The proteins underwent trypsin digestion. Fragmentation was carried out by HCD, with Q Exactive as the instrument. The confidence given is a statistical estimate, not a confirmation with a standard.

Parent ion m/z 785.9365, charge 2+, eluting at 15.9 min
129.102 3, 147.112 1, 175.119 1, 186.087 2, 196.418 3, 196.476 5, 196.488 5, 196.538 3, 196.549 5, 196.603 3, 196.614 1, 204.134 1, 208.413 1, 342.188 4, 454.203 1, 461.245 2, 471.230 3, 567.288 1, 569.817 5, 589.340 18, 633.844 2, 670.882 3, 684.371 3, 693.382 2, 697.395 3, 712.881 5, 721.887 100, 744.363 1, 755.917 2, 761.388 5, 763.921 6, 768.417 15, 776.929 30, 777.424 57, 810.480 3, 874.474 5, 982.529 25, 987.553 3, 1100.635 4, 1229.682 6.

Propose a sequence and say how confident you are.
GQRELIIGDRQTGK
Confidence: firm

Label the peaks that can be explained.
147.112 -> y1 +K; 204.134 -> y2 +G; 589.340 -> y5 +RQT; 761.388 -> y7 +GD; 874.474 -> y8 +I; 987.553 -> y9 +I; 1100.635 -> y10 +L; 1229.682 -> y11 +E; 186.087 -> b2 +GQ; 342.188 -> b3 +R; 471.230 -> b4 +E; 697.395 -> b6 +LI; 810.480 -> b7 +I; 982.529 -> b9 +GD; 569.817 -> b10^2+ +R; 633.844 -> b11^2+ +Q; 684.371 -> b12^2+ +T; 712.881 -> b13^2+ +G; 129.102 -> y1-H2O; 744.363 -> y7-NH3; 454.203 -> b4-NH3; 567.288 -> b5-NH3; 776.929 -> prec-H2O^2+; 777.424 -> prec-NH3^2+

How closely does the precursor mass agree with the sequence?
Theoretical m/z = 785.9366, thus error = -0.2 ppm.

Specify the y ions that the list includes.
y1, y2, y5, y7, y8, y9, y10 and y11.

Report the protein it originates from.
ATP synthase F(1) complex subunit alpha, mitochondrial (ATP5F1A, P25705), residues 205 to 218.